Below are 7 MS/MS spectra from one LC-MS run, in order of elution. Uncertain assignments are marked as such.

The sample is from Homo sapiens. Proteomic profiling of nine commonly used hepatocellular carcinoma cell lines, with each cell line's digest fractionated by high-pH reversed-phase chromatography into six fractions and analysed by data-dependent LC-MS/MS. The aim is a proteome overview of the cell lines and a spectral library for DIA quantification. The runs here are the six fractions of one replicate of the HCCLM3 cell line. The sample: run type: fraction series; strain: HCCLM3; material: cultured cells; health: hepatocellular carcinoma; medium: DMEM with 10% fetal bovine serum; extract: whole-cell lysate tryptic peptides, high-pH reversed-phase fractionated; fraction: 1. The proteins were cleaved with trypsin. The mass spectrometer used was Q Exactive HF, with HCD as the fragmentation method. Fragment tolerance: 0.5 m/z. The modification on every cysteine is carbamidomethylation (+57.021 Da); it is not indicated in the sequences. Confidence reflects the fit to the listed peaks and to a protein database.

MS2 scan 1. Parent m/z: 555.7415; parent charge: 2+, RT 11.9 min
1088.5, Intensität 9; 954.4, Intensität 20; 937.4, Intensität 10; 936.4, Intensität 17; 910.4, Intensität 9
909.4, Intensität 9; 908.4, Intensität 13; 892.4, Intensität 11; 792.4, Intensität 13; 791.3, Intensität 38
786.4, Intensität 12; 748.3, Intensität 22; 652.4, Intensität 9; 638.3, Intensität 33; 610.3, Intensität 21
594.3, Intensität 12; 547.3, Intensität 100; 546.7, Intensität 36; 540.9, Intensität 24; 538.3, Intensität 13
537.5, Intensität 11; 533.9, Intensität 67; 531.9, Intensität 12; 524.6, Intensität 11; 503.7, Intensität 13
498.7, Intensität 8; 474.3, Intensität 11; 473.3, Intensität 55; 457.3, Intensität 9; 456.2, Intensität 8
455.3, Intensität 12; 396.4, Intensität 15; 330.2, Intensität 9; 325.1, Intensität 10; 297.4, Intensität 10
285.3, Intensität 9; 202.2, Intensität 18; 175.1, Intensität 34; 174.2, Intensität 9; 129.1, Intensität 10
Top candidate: no reliable match

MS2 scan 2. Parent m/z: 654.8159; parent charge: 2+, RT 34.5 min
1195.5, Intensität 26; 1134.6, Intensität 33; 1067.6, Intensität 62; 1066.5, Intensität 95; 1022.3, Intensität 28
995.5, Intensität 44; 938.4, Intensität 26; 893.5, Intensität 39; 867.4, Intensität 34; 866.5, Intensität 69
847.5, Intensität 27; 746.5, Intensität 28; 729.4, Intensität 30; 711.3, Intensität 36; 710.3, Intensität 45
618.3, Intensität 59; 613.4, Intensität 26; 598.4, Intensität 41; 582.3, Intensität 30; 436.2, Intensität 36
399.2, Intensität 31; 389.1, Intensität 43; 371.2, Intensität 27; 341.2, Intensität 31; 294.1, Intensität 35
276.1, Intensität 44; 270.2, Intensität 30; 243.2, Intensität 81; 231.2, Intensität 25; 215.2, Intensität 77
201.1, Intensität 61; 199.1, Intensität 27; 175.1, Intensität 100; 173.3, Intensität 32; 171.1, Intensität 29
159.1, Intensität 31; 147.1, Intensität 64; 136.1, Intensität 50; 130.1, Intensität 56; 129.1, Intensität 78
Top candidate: LEAEGVPEVSEK plus a sodium ion in place of a proton (+21.982 Da), site not determined
Reliability: 0.90
Peak identities: y1-H2O 129.1; y1 147.1; a2 215.2; b2 243.2; y2 276.1; y11++ 598.4; y5 613.4; y6 710.3; b8 847.5; y8 866.5; y8 iso1 867.4; y9 995.5; y10 1066.5; y10 iso1 1067.6; y11 1195.5

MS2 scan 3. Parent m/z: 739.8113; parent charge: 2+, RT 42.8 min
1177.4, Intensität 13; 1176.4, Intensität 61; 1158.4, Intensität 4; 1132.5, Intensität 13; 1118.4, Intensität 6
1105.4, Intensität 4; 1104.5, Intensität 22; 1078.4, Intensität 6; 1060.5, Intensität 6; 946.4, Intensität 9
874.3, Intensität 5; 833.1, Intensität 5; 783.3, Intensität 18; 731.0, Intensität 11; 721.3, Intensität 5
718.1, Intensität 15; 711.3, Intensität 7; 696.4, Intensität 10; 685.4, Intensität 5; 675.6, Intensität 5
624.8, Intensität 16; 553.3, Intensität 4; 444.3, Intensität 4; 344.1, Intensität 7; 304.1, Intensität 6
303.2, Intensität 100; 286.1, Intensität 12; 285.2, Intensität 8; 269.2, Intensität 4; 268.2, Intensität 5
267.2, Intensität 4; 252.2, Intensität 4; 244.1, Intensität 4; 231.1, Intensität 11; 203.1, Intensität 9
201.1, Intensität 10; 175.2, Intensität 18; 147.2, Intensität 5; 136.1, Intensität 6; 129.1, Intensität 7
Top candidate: TELSQSDMFDQR, carrying a sodium ion in place of a proton (+21.982 Da) at an undetermined site
Reliability: 0.90
Peak identities: y1 175.2; a2 203.1; b2 231.1; y2-H2O 285.2; y2-NH3 286.1; y2 303.2; b3 344.1; y10++ 624.8; y5 696.4; prec-H2O++ 731.0; b7 783.3; y9-NH3 1118.4; b10-H2O 1158.4; b10 1176.4; b10 iso1 1177.4

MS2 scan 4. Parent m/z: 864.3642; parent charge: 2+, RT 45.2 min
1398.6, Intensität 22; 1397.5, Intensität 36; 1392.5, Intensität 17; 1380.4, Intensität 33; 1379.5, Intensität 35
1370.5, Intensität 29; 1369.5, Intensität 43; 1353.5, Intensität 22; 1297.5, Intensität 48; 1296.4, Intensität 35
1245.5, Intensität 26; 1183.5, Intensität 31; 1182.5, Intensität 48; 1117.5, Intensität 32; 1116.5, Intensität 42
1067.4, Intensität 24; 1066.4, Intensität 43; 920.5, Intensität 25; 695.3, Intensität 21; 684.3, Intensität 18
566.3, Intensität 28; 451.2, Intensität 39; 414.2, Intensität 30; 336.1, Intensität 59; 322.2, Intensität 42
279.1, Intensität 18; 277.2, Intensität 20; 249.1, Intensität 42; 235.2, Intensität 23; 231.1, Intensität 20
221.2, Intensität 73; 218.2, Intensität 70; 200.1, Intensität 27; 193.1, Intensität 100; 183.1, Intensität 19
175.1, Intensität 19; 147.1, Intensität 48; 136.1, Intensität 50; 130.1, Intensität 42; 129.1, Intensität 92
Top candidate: GYDFESETDTETIAK, carrying a sodium ion in place of a proton (+21.982 Da) at an undetermined site
Reliability: 0.90
Peak identities: y1-H2O 129.1; Y immonium 136.1; y1 147.1; a2 193.1; y2-H2O 200.1; y2 218.2; b2 221.2; b3 336.1; y4-H2O 414.2; b9 1066.4; b9 iso1 1067.4; y10 1116.5; y10 iso1 1117.5; y11 1245.5; b11 1296.4; y12 1392.5; b12 1397.5; b12 iso1 1398.6

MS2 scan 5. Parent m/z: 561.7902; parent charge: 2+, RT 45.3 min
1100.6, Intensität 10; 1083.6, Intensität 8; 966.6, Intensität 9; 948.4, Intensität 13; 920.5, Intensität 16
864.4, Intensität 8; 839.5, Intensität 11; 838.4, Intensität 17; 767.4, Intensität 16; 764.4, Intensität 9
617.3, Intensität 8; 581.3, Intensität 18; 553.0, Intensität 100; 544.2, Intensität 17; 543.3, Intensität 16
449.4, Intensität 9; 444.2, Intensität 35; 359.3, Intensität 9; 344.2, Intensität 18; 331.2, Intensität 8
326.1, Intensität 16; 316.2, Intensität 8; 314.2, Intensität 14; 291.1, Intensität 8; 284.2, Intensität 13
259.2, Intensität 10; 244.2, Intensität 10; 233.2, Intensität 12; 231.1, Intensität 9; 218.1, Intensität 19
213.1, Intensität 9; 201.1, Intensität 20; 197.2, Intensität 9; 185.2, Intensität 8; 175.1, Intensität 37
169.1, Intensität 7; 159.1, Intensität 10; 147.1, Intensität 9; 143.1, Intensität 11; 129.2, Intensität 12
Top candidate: QLLEEELAR + a sodium ion in place of a proton (+21.982 Da) (site open)
Reliability: 0.65
Alternatives: MALSM(ox)IERR - 0.10; none of these - 0.25
The evidence is split between these peptides.
Peak identities (first sequence): y1 175.1; y3 359.3; prec-H2O++ 553.0; y5 or b5-H2O 617.3; b6 764.4; y7-NH3 864.4; a8 920.5; b8 948.4

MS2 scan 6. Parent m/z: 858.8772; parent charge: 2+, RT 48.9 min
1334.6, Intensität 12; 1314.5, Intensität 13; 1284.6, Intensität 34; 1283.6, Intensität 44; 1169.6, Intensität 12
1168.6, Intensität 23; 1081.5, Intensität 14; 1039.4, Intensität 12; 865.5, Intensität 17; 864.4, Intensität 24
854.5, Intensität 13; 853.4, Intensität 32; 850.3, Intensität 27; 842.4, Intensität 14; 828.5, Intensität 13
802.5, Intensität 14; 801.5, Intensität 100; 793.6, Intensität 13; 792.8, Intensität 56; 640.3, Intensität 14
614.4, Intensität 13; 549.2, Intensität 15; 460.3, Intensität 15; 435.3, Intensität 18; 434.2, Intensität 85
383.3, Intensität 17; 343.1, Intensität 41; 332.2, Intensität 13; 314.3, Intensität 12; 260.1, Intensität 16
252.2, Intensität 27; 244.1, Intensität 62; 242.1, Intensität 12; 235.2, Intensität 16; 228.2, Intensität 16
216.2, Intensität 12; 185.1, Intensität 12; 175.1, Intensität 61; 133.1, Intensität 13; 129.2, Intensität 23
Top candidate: DQVIYPDSVEDMQR + a sodium ion in place of a proton (+21.982 Da) (site open)
Reliability: 0.90
Peak identities: y1 175.1; a2 216.2; b2 244.1; b3 343.1; y3 434.2; y3 iso1 435.3; y4 549.2; y13++ 801.5; b7 853.4; b7 iso1 854.5; y7 864.4; y7 iso1 865.5; b9 1039.4; y9-NH3 1081.5; b10 1168.6; b10 iso1 1169.6; b11 1283.6; b11 iso1 1284.6

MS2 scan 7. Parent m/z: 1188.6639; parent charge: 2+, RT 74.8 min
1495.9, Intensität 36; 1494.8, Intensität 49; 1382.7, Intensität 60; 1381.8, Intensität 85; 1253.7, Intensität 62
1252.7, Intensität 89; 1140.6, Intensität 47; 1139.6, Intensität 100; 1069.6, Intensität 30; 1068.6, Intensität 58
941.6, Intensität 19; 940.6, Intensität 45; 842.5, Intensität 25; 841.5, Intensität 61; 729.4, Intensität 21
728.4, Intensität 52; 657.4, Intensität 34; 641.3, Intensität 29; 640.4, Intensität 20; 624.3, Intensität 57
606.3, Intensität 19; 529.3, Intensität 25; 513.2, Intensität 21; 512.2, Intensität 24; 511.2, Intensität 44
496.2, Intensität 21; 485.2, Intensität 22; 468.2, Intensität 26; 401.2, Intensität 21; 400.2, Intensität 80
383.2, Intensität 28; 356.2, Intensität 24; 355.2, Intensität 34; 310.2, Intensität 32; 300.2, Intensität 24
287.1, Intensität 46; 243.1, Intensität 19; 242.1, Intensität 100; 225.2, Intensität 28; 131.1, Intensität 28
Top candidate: LQLN(deam)GNLQLELAQVLAQERPK
Reliability: 0.75
Alternatives: LQLNGN(deam)LQLELAQVLAQERPK - 0.25
The doubt is over which residue is modified.
Peak identities (first sequence): b2-NH3 225.2; b2 242.1; b3 355.2; y3-NH3 383.2; y3 400.2; y3 iso1 401.2; y4 529.3; b6-NH3 624.3; y5-NH3 640.4; b6 641.3; y5 657.4; y6 728.4; y6 iso1 729.4; y7 841.5; y7 iso1 842.5; y8 940.6; y8 iso1 941.6; y9 1068.6; y9 iso1 1069.6; y10 1139.6; y10 iso1 1140.6; y11 1252.7; y11 iso1 1253.7; y12 1381.8; y12 iso1 1382.7; y13 1494.8; y13 iso1 1495.9